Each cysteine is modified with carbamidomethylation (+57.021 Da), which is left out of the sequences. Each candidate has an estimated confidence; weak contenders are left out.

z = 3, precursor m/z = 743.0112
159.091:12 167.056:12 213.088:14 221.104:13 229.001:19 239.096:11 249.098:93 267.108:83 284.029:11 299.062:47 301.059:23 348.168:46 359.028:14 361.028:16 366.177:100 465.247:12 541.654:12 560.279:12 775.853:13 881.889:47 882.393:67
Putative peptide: EHVVPDEEIDSGRMDELEK
Confidence: low, 60%
Could also be: none in contention
Measured neutral mass: 2226.012 Da
Matched peaks: y13++ (775.853), y15++ (881.889), b2 (267.108), b3 (366.177), b4 (465.247), b2-H2O (249.098), b3-H2O (348.168), PD internal (213.088), y15++ 13C (882.393)

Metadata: This one is from Caenorhabditis elegans. Experimental condition: material: whole animals, neuronal proteins labelled by TurboID; genotype: pan-neuronal pkc-1(A160E) gain of function; pan-neuronal TurboID; time: young adult; extract: streptavidin-enriched proteins, total peptides. The proteins were cleaved with trypsin. These are HCD spectra acquired on Q Exactive HF.